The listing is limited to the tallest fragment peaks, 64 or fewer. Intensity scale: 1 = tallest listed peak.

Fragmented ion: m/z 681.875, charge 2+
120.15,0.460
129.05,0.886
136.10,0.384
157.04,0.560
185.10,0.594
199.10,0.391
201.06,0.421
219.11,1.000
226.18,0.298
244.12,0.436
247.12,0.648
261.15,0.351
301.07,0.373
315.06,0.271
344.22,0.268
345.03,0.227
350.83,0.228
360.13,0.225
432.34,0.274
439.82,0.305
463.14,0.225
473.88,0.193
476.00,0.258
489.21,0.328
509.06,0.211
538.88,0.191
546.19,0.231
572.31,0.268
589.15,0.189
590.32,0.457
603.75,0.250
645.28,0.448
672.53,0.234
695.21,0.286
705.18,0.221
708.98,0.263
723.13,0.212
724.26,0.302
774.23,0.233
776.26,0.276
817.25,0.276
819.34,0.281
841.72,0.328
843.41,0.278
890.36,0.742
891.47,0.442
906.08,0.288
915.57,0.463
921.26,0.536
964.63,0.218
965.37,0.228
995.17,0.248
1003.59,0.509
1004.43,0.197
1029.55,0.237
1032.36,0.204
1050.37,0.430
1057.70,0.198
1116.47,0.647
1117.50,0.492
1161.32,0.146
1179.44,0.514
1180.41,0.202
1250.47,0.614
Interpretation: FVLINWTGEGVK
Confidence in the match: confident, 99%
Chemical formula: C65H99N15O17
Calculated monoisotopic mass: 1361.7343 Da
Matched intensity: 31%
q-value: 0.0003
Assignments: 129.05 y1-H2O | 219.11 a2 | 247.12 b2 | 360.13 b3 | 432.34 y4 | 489.21 y5 | 572.31 y6-H2O | 590.32 y6 | 776.26 y7 | 890.36 y8 | 891.47 y8 13C | 1003.59 y9 | 1004.43 y9 13C | 1116.47 y10

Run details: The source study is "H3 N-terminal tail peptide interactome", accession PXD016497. The sample is from Xenopus laevis. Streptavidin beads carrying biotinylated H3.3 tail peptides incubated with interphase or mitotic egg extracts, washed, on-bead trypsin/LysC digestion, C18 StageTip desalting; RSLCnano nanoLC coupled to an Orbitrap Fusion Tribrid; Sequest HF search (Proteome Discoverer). The sample: material: egg extract; extract: biotinylated H3.3 N-terminal tail peptide pull-down, streptavidin beads. The proteins underwent trypsin digestion. Method used for fragmentation: HCD. MS2 resolution: low (0.5 m/z tolerance).